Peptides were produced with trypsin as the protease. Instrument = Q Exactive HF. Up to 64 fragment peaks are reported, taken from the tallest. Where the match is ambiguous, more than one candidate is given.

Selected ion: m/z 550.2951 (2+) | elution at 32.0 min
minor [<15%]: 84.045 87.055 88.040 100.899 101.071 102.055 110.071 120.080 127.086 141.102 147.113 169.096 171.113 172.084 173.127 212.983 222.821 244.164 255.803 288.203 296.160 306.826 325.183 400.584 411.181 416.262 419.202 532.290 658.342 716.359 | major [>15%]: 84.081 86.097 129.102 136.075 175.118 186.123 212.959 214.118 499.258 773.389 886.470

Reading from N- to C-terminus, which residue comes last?
Arginine, written R.

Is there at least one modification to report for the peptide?
The answer is no.

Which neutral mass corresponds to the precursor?
Neutral mass: 1098.576 Da; formula: (m/z − 1.00728) × 2.

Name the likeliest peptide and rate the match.
NVLGGQDQLR, near certain, 99%

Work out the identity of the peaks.
  175.118 y1
  288.203 y2
  416.262 y3
  716.359 y6
  773.389 y7
  886.470 y8
  214.118 b2
  87.055 a1
  186.123 a2
  171.113 LG internal
  84.045 Q-NH3 immonium
  86.097 L/I immonium
  88.040 D immonium
  101.071 Q immonium

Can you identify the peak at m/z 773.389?
It is y7 at m/z 773.389: the last 7 residues (GGQDQLR), charge 1+.